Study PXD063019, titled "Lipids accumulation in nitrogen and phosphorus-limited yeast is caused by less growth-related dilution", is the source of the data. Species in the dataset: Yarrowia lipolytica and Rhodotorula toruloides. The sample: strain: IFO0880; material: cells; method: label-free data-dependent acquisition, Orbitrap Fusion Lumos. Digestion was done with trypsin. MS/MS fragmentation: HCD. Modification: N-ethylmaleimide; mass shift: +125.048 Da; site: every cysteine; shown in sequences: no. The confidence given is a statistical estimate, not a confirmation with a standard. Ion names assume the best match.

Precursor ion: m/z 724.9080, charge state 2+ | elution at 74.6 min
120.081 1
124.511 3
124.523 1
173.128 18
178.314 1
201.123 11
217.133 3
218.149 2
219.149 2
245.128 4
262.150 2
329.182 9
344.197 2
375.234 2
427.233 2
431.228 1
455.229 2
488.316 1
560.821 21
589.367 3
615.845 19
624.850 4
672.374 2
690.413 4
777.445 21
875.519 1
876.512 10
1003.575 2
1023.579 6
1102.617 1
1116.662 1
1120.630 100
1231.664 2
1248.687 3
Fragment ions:
y2	262.15
y3	375.23
y4	488.32
y5	589.37
y6	690.41
y7	777.45
y8	876.51
y9	1023.58
y10	1120.63
y10++	560.82
y11	1248.69
y11++	624.85
b2	201.12
b3	329.18
b6	672.37
y10-H2O	1102.62
y11-NH3	1231.66
y11-H2O++	615.85
a2	173.13
PF-CO internal	217.13
PF internal	245.13
PFV internal	344.20
PFVS internal	431.23
imm(F)	120.08
Interpretation: SLQPFVSTTLLSR
Conf.: near certain, 99%
Mass error: -1.4 ppm
Explained intensity: 94%
Bond coverage: 10 of 12
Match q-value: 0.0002